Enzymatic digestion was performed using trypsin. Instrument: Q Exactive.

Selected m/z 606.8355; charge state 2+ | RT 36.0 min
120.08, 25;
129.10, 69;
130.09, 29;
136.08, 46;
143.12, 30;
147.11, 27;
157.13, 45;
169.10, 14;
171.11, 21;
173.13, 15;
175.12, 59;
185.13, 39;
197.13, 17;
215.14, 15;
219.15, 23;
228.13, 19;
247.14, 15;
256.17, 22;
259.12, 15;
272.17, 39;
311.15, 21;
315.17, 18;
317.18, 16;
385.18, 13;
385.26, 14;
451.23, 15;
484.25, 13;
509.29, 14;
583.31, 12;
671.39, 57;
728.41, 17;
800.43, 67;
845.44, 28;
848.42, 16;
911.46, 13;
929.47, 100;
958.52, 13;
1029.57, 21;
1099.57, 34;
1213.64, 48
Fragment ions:
ion	m/z
y8	929.47
y7	800.43
y1	175.12
y6	671.39
y2	272.17
y10	1099.57
a2	143.12
b2	171.11
y3	385.26
y8-H2O	911.46
Top candidate: LGIEEGTQLPR - 99%
Theoretical neutral mass: 1211.6510 Da; Intensity explained: 38%